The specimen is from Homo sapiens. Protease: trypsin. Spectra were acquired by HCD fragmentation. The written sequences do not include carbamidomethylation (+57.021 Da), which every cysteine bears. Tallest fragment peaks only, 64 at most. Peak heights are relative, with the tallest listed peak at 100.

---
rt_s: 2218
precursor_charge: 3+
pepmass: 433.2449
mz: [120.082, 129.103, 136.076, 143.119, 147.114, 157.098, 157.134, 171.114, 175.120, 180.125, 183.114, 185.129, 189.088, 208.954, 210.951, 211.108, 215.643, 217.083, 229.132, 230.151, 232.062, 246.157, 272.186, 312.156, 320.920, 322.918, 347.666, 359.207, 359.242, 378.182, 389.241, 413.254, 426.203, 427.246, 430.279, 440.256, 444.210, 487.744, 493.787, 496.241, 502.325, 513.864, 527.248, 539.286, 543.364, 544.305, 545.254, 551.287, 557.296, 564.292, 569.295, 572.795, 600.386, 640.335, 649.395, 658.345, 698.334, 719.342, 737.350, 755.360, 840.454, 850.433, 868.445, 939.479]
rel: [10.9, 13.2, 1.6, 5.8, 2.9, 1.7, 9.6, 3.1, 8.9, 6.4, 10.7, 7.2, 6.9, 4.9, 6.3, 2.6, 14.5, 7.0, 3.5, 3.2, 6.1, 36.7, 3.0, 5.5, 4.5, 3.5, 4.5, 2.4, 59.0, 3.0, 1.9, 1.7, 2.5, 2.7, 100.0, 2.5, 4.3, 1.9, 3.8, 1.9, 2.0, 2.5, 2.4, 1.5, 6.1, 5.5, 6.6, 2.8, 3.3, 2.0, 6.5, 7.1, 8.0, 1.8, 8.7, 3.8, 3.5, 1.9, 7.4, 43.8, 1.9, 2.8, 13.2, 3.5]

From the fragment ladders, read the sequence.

Precursor m/z 433.2449 at 3+ works out to 1296.713 Da neutral mass.

We read the y series from the C-terminus, starting from water plus a proton (19.018):
y1 175.120: +156.102 = R
y2 246.157: +71.037 = A
y3 359.242: +113.085 = L/I
y4 430.279: +71.037 = A
y5 543.364: +113.085 = L/I
y6 600.386: +57.022 = G
Delta (MH+ - last y): 697.33 = a gap, not read here

b series read N-terminus first; origin at a proton (1.007):
b(n) 211.108: +210.101 = a gap, not read here
b(n) 312.156: +101.048 = T
b(n) 440.256: +128.100 = K
b(n) 569.295: +129.039 = E
b(n) 698.334: +129.039 = E
b(n) 755.360: +57.026 = G
b(n) 868.445: +113.085 = L/I
b(n) 939.479: +71.034 = A
Taking water and the last b ion from MH+ leaves 340.23 = a gap, not read here

Combined: <210.101>TKEEGLALAR. These steps give only the mass of each gap. Each L may be isoleucine.

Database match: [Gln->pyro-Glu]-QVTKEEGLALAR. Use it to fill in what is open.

[Gln->pyro-Glu]-QV weighs 210.100, for the gap of 210.101.
The whole peptide comes to 1296.704 Da, against 1296.713 measured.

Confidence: very high
Annotation:
* 430.279 = y4
* 359.242 = y3
* 755.360 = b7
* 246.157 = y2
* 215.643 = y4^2
* 868.445 = b8
* 183.114 = a2
* 157.134 = int(LA-28)
* 175.120 = y1
* 600.386 = y6
* 737.350 = b7-18
* 185.129 = int(LA)
* 569.295 = b5
* 180.125 = y3^2
* 543.364 = y5
* 143.119 = int(GL-28)
* 544.305 = y10^2
* 312.156 = b3
* 444.210 = int(KEEG)
* 493.787 = y9^2
* 698.334 = b6
* 939.479 = b9
* 229.132 = y2-17
* 230.151 = int(TK)
* 171.114 = int(GL)
* 272.186 = y5^2
* 378.182 = b7^2
* 850.433 = b8-18
* 551.287 = b5-18
* 211.108 = b2
* 440.256 = b4
* 840.454 = y8-18
* 413.254 = y4-17